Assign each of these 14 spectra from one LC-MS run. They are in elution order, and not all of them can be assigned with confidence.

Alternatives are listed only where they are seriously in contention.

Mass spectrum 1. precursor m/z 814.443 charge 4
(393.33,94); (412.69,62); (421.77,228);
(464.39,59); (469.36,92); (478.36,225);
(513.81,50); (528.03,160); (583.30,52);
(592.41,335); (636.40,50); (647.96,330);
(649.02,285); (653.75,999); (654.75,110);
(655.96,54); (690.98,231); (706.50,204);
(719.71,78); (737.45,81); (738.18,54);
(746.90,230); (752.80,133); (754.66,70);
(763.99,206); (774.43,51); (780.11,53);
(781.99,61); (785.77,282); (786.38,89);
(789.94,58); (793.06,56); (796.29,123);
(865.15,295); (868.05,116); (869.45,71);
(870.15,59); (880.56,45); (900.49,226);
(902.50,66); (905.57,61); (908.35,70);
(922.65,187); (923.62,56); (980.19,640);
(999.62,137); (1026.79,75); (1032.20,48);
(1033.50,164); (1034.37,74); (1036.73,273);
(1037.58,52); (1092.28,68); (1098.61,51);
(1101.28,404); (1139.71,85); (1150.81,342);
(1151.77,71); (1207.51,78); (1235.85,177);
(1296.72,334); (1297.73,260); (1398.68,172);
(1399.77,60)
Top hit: [TMTpro]-VEN[Deamidated]HGLVELDDK[TMTpro]PTVVYTISNFR (high)
Chemical formula: C134[13C]14H234N32[15N]4O45; Matched intensity: 61%; Backbone bonds with an ion: 12 of 22; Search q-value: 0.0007
Fragment ions:
393.33: b4(2+)
421.77: b5(2+)
478.36: b6(2+)
528.03: b7(2+)
592.41: b8(2+)
636.40: y5
653.75: y14(3+) or b12(3+)
706.50: b10(2+)
737.45: y6
752.80: b15(3+)
763.99: b11(2+)
785.77: b16(3+)
865.15: y12(2+)
900.49: y7
922.65: y13(2+)
980.19: y14(2+) or b12(2+)
999.62: y8
1036.73: y15(2+)
1092.28: y16-H2O(2+)
1098.61: y9
1101.28: y16(2+)
1150.81: y17(2+)
1235.85: y19(2+)
1296.72: y11 or b9

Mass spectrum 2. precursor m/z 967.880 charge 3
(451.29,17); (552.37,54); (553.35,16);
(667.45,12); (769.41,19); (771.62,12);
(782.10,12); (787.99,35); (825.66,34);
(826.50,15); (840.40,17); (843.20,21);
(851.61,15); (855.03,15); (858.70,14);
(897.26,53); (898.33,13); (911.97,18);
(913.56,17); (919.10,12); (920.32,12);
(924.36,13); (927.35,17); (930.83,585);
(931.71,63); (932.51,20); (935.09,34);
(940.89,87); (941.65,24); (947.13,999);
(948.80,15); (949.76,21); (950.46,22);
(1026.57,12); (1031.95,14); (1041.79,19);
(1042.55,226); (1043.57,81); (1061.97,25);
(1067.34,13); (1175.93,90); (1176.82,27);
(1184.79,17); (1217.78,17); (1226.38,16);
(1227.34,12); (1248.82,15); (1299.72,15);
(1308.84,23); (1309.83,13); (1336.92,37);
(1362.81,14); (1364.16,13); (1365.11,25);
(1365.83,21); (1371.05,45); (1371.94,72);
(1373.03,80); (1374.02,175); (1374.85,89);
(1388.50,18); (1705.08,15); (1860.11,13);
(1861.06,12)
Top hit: [TMTpro]-TESFASDPILYRPVAVALDTK[TMTpro] (very high)
Chemical formula: C120[13C]14H215N27[15N]4O39; Matched intensity: 42%; Backbone bonds with an ion: 9 of 20; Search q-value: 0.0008
Fragment ions:
552.37: y2
553.35: y2 isotope
825.66: y12(2+)
843.20: b12(2+)
930.83: y14(2+)
940.89: b14(2+)
950.46: y6
1042.55: b7
1043.57: b7 isotope
1061.97: b17(2+)
1175.93: b19(2+)
1365.83: b10
1374.02: y10
1374.85: y10 isotope

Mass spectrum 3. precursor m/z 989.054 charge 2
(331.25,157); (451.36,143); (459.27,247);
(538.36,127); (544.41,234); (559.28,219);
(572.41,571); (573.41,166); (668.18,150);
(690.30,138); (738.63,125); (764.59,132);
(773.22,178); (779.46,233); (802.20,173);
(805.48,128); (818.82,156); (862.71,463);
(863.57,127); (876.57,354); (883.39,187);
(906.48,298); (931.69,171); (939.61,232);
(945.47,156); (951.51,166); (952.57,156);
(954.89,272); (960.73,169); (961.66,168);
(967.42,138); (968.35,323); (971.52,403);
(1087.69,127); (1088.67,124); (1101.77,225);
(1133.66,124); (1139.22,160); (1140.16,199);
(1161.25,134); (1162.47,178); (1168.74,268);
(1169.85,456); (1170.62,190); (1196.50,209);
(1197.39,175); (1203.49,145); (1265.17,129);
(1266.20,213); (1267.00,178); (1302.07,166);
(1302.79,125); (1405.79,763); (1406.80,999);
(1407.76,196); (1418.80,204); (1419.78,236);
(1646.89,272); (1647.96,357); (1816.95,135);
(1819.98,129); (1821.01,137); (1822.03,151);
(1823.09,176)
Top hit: [TMTpro]-PGLPTTFATLDIDGVR (very low)
Fragment ions:
331.25: y3
459.27: b2
544.41: a3
559.28: y5
572.41: b3
573.41: b3 isotope
1405.79: y13
1418.80: b11
1646.89: b13

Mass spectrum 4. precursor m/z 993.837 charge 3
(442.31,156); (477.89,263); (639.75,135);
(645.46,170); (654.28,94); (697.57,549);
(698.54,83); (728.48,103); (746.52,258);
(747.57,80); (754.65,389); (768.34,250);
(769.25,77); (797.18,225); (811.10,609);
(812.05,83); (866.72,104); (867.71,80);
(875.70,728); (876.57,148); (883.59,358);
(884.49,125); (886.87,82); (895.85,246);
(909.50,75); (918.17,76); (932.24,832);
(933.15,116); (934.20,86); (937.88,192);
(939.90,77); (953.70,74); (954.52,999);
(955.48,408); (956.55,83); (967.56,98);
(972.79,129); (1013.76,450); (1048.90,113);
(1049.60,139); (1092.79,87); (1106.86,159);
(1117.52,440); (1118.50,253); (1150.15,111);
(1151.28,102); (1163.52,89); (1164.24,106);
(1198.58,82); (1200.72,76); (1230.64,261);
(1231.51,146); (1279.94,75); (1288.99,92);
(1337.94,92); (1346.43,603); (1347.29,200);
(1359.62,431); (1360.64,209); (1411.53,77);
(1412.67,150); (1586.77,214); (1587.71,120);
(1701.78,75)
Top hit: [TMTpro]-NIITHAPNLDNIELYWNSYN[Deamidated]NR (moderate); else [TMTpro]-NIITHAPNLDNIELYWNSYNN[Deamidated]R (very low); else [TMTpro]-NIITHAPNLDNIELYWN[Deamidated]SYNNR (very low)
Fragment ions under the best match:
442.31: b5(2+)
477.89: b6(2+) or y7(2+)
645.46: b3
654.28: y5
697.57: b10(2+)
746.52: b4
747.57: b4 isotope
754.65: b11(2+)
768.34: y6
769.25: y6 isotope
811.10: b12(2+)
866.72: b13-H2O(2+)
875.70: b13(2+)
883.59: b5
884.49: b5 isotope
932.24: b14(2+)
954.52: y7 or b6
1013.76: b15(2+) or y16(2+)
1048.90: y17(2+)
1106.86: b16(2+)
1117.52: y8
1118.50: y8 isotope
1163.52: b17(2+)
1230.64: y9
1231.51: y9 isotope
1279.94: b19-H2O(2+)
1288.99: b19(2+)
1346.43: b20(2+)
1359.62: y10
1360.64: y10 isotope
1586.77: y12
1587.71: y12 isotope
1701.78: y13

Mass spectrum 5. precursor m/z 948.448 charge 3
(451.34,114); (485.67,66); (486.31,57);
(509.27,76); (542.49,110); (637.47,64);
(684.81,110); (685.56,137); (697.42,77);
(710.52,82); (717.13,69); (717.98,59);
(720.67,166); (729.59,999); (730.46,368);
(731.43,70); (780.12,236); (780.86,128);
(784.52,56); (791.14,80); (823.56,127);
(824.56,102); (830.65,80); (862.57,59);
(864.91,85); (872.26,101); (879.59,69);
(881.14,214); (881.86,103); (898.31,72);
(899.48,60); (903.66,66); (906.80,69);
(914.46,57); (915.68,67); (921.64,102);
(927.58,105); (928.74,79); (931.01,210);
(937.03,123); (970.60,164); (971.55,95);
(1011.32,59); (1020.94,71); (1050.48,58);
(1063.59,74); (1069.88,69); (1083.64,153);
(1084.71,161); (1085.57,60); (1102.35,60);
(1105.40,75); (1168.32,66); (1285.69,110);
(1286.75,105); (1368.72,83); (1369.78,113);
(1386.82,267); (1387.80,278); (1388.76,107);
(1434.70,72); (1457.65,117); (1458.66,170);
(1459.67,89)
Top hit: [TMTpro]-YIELFLN[Deamidated]STPGGGSGM[Oxidation]GGSGMGGYGR (moderate); else [TMTpro]-YIELFLN[Deamidated]STP[Oxidation]GGGSGMGGSGMGGYGR (very low)
Fragment ions under the best match:
509.27: y5
542.49: b6(2+)
697.42: y7
710.52: b3
729.59: y17(2+)
780.12: y18(2+)
784.52: y8
823.56: b4 or y19(2+)
862.57: b14-H2O(2+)
881.14: y20(2+)
898.31: y10
970.60: b5
971.55: b5 isotope
1083.64: b6
1168.32: b21(2+)
1285.69: b8
1286.75: b8 isotope
1368.72: b9-H2O
1369.78: b9-NH3
1386.82: b9
1387.80: b9 isotope
1457.65: y17

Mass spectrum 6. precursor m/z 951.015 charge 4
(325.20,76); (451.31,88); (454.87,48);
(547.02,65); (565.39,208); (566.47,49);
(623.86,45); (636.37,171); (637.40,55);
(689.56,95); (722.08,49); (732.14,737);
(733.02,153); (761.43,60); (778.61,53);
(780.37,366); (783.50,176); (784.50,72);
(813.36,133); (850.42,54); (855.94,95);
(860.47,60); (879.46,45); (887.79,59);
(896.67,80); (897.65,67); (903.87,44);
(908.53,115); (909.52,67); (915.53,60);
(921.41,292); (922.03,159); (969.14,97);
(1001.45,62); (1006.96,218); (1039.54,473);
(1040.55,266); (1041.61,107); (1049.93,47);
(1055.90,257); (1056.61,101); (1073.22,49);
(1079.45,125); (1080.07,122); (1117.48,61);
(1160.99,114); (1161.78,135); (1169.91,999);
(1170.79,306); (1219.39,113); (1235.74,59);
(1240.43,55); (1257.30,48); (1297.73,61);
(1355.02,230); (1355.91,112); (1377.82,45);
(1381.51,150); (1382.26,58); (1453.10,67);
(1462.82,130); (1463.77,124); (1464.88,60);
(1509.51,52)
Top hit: [TMTpro]-VEVEFMPVQVPNDEEK[TMTpro]N[Deamidated]DPVLFANK[TMTpro] (low); else [TMTpro]-VEVEFMPVQVPN[Deamidated]DEEK[TMTpro]NDPVLFANK[TMTpro] (very low); else [TMTpro]-VEVEFMPVQVPNDEEK[TMTpro]NDPVLFANK[TMTpro] as its M+1 isotope (very low)
Fragment ions under the best match:
451.31: y1
547.02: y7(2+)
565.39: y2
566.47: y2 isotope
636.37: y3
637.40: y3 isotope
732.14: b10(2+)
761.43: b4
780.37: y15(3+) or b11(2+)
783.50: y4
784.50: y4 isotope
879.46: y5-NH3
896.67: y5
908.53: b5
909.52: b5 isotope
1006.96: y12(2+)
1039.54: b6
1040.55: b6 isotope
1169.91: y15(2+)
1235.74: b8
1240.43: b16(2+)
1297.73: b17(2+)
1355.02: b18(2+)
1462.82: b10
1463.77: b10 isotope

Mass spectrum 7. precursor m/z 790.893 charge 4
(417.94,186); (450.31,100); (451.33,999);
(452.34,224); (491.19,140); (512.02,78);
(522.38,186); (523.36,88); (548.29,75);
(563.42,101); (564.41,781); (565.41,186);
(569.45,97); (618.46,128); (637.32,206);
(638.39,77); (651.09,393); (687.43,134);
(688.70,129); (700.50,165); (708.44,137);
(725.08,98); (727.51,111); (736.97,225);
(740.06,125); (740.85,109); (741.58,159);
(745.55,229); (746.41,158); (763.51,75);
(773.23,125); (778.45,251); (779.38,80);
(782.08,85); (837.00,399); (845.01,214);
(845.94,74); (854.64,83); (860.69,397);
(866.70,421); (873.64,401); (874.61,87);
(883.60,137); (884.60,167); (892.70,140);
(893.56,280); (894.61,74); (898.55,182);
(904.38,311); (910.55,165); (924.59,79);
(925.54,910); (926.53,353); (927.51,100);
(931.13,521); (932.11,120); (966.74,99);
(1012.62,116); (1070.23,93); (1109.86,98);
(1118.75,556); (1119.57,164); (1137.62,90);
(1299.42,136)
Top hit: [TMTpro]-LSIC[Carbamidomethyl]FPDYDGPNTYEDAGNYIK[TMTpro] (very high)
Chemical formula: C130[13C]14H212N28[15N]4O45S; Matched intensity: 51%; Backbone bonds with an ion: 12 of 21; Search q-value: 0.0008
Fragment ions:
451.33: y1
452.34: y1 isotope
512.02: b6(2+)
564.41: y2
565.41: y2 isotope
618.46: b3
651.09: b8(2+)
727.51: y3
778.45: b4
779.38: b4 isotope
845.01: y12(2+)
873.64: y13(2+)
898.55: y5
925.54: b5
926.53: b5 isotope
931.13: y14(2+)
1012.62: y15(2+)
1070.23: y16(2+)
1118.75: y17(2+)
1137.62: b7
1299.42: b20(2+)

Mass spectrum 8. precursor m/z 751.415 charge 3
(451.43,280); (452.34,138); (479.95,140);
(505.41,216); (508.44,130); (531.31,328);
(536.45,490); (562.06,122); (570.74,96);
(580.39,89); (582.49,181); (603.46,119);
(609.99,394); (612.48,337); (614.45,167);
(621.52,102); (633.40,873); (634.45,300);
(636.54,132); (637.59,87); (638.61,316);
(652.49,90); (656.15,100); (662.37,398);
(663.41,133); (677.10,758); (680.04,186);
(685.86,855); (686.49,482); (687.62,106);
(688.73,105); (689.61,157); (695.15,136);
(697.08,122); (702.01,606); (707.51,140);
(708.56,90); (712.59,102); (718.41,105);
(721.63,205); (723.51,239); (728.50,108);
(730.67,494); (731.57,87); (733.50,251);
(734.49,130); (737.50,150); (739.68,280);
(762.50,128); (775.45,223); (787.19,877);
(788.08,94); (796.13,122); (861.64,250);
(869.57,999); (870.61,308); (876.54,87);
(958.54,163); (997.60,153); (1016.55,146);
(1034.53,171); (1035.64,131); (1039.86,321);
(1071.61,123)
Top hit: [TMTpro]-ISQEPVLFGTTIMENIR (very high)
Chemical formula: C94[13C]7H167N23[15N]2O30S; Matched intensity: 40%; Backbone bonds with an ion: 12 of 16; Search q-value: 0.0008
Fragment ions:
505.41: b2
531.31: y4
609.99: b8(2+)
633.40: b3
634.45: b3 isotope
638.61: b9(2+)
662.37: y5
663.41: y5 isotope
730.67: b11-H2O(2+)
739.68: b11(2+)
762.50: b4
775.45: y6
787.19: b12-H2O(2+)
796.13: b12(2+)
861.64: b13(2+)
876.54: y7
958.54: b6
1034.53: y9
1035.64: y9 isotope
1039.86: b16(2+)
1071.61: b7

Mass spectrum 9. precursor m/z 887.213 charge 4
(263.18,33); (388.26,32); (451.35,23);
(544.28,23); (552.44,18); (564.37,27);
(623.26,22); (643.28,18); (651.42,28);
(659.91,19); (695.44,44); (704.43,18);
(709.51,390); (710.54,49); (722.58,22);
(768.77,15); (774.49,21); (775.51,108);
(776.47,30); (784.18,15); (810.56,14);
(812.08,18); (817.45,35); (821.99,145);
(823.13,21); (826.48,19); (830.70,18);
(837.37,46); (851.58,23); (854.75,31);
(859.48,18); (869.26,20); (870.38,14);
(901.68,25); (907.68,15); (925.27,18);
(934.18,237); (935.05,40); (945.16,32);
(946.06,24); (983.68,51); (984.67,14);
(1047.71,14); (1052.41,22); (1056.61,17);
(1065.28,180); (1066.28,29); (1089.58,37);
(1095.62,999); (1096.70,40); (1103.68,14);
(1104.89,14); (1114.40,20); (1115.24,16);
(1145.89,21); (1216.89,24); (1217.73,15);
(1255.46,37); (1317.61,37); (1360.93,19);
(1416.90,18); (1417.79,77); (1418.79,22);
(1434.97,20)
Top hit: [TMTpro]-GQLTAPAC[Carbamidomethyl]SQVPLQDYQSALEASMK[TMTpro]PF (high)
Chemical formula: C144[13C]14H251N35[15N]4O48S2; Matched intensity: 53%; Backbone bonds with an ion: 4 of 26; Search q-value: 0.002
Fragment ions:
263.18: y2
695.44: y3
709.51: b11(2+)
775.51: b5
776.47: b5 isotope
1065.28: y16(2+)
1095.62: y7-H2O
1417.79: b11
1418.79: b11 isotope

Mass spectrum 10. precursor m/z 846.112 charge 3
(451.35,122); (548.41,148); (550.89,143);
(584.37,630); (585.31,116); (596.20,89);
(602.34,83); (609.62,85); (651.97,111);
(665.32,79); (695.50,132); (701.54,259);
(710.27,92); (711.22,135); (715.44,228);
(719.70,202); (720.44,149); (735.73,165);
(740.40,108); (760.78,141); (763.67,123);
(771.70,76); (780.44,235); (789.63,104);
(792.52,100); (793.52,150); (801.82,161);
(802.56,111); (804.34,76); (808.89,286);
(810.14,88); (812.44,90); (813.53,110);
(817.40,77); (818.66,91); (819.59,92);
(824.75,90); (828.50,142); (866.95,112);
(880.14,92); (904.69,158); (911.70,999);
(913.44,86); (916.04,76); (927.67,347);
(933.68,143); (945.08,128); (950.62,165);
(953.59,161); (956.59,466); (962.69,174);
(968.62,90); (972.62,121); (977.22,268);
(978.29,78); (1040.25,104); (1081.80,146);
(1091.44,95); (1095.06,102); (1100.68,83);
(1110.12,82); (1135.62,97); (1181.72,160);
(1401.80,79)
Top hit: [TMTpro]-PNPNLLFSDVYQEMPAQLR (high)
Chemical formula: C108[13C]7H179N27[15N]2O33S; Matched intensity: 35%; Backbone bonds with an ion: 9 of 18; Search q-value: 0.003
Fragment ions:
584.37: y5
651.97: b9(2+)
701.54: b10(2+)
715.44: y6
792.52: y13(2+)
911.70: b13(2+)
953.59: b6
962.69: y16(2+)
972.62: y8
977.22: b14(2+)
1100.68: b7
1135.62: y9
1181.72: b18(2+)
1401.80: b10

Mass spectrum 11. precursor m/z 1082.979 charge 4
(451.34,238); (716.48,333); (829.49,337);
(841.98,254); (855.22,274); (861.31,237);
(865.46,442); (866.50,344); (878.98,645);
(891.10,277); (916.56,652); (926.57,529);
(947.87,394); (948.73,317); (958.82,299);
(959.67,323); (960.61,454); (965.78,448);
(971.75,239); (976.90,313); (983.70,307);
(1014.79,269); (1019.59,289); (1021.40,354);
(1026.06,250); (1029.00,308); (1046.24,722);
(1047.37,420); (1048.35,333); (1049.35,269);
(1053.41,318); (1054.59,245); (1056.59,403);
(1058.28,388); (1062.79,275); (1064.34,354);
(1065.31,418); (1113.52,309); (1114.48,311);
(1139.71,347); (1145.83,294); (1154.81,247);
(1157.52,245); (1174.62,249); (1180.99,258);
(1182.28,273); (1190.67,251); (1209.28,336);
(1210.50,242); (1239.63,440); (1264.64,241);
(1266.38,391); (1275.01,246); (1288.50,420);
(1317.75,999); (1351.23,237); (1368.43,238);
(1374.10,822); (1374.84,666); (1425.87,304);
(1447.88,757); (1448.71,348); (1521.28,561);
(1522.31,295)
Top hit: [TMTpro]-SPNIIMSDADMDWAVEQAHFALFFNQGQC[Trioxidation]C[Carbamidomethyl]C[Carbamidomethyl]AGSR (moderate)
Fragment ions:
716.48: b4
829.49: b5
861.31: y7
891.10: b13(2+)
960.61: b6
1019.59: a7
1026.06: y17(2+)
1046.24: y9
1047.37: y9 isotope
1056.59: y27(3+)
1174.62: y10
1180.99: y20-H2O(2+)
1239.63: y21(2+)
1275.01: y22(2+)
1288.50: y11
1317.75: b21(2+)
1368.43: y23(2+)
1374.10: b22(2+)
1425.87: y24(2+)
1447.88: b23(2+)
1521.28: b24(2+)

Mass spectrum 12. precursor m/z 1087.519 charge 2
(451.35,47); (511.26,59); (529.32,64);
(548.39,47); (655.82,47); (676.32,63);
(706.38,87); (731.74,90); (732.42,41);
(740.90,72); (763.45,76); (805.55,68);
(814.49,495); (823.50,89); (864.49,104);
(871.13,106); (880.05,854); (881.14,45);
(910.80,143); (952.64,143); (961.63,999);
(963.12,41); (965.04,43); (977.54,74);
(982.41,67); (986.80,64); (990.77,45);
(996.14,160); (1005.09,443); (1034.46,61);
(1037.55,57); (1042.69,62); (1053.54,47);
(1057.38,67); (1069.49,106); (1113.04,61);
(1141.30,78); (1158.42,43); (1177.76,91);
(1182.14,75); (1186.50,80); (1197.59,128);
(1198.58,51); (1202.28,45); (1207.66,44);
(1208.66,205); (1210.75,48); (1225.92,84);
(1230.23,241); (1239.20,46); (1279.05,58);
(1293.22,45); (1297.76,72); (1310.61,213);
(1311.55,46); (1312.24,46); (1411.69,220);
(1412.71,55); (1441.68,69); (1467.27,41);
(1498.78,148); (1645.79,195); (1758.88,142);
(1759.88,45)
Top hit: [TMTpro]-SLDDSC[Carbamidomethyl]SQLTSFLYSF (very high)
Chemical formula: C90[13C]7H145N19[15N]2O33S; Matched intensity: 24%; Backbone bonds with an ion: 8 of 15; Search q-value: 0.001
Fragment ions:
511.26: y4-H2O
529.32: y4
676.32: y5
763.45: y6
864.49: y7
977.54: y8
982.41: b6
1069.49: b7
1197.59: b8
1198.58: b8 isotope
1310.61: b9
1311.55: b9 isotope
1411.69: b10
1412.71: b10 isotope
1498.78: b11
1645.79: b12
1758.88: b13
1759.88: b13 isotope

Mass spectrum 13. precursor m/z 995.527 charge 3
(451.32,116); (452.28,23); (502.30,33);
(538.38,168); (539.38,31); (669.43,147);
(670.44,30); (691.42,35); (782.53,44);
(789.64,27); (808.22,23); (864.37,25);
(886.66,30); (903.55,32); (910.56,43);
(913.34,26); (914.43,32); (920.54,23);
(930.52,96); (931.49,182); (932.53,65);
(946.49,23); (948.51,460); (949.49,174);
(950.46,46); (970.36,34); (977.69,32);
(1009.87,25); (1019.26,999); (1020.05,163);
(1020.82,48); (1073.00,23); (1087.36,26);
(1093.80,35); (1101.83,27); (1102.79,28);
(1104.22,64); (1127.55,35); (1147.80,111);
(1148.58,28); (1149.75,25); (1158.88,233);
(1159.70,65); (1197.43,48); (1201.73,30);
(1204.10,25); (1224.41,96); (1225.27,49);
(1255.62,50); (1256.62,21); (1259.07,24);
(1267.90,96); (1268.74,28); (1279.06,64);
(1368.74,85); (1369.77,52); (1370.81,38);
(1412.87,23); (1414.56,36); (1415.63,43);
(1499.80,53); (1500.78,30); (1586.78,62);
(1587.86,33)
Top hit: NTNVYVSGLPPDITVDEFIQLMSK[TMTpro] (very high)
Chemical formula: C128[13C]7H215N29[15N]2O42S; Matched intensity: 66%; Backbone bonds with an ion: 9 of 23; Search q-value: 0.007
Fragment ions:
451.32: y1
452.28: y1 isotope
538.38: y2
539.38: y2 isotope
669.43: y3
670.44: y3 isotope
691.42: b6
782.53: y4
910.56: y5
930.52: b9-H2O
931.49: b9-NH3
932.53: b9-NH3 isotope
948.51: b9
949.49: b9 isotope
1019.26: y15(2+)
1104.22: y17(2+)
1147.80: y18(2+)
1158.88: b21(2+)
1197.43: y19(2+)
1224.41: b22(2+)
1267.90: b23(2+)

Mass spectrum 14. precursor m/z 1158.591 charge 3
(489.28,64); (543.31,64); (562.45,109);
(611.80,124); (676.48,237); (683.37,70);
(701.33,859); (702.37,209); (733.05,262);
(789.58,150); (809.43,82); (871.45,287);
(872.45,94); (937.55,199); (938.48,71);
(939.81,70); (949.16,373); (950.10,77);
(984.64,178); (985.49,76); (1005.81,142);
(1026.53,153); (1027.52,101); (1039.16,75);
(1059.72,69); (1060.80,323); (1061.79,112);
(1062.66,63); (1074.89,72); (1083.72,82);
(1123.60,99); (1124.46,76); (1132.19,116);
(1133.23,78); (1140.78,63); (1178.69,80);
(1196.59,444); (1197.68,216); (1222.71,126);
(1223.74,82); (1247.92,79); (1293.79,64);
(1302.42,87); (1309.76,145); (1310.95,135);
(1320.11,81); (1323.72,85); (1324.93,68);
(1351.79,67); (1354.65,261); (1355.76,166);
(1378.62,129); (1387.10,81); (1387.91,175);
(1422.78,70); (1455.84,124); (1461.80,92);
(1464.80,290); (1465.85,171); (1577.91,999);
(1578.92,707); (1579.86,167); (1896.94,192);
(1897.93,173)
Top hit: [TMTpro]-EEFVQWVELLPDTQTPSWLGLPN[Deamidated]NAER (moderate); else [TMTpro]-EEFVQWVELLPDTQTPSWLGLPNN[Deamidated]AER (very low)
Fragment ions under the best match:
489.28: y4
562.45: b6(2+)
676.48: b8(2+)
683.37: y6-H2O
701.33: y6
702.37: y6 isotope
733.05: b9(2+)
789.58: b10(2+)
809.43: b4
871.45: y8
872.45: y8 isotope
937.55: b5
938.48: b5 isotope
949.16: y17(2+)
984.64: y9
985.49: y9 isotope
1005.81: y18(2+)
1060.80: b15(2+)
1123.60: b6
1124.46: b6 isotope
1222.71: b7
1223.74: b7 isotope
1302.42: b19(2+)
1323.72: a8
1351.79: b8
1354.65: y12
1355.76: y12 isotope
1387.10: b21(2+)
1455.84: y13
1464.80: b9
1465.85: b9 isotope
1577.91: b10
1578.92: b10 isotope
1896.94: y17
1897.93: y17 isotope

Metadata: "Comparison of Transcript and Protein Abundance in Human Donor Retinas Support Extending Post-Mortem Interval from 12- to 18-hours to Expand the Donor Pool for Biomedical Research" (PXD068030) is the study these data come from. Organism of origin: Homo sapiens. The study tested whether extending the post-mortem interval from 12 to 18 hours changes transcript and protein abundance in human donor retinas. Paired eyes from 7 donors were used: the right eye retina was preserved at 12 hours and the left eye at 18 hours. Proteins were measured by TMTpro 16-plex quantitative proteomics, with all samples in one multiplex split into high-pH fractions. Experimental condition: material: retina (macular punch inferior to fovea); mixed in multiplex: post-mortem interval 12 h and 18 h, 7 donors; fraction: high pH fraction 29% acetonitrile. Protein cleavage by trypsin. Instrument: Orbitrap Eclipse; fragmentation: CID. Expect fragment mass errors of up to 0.5 m/z.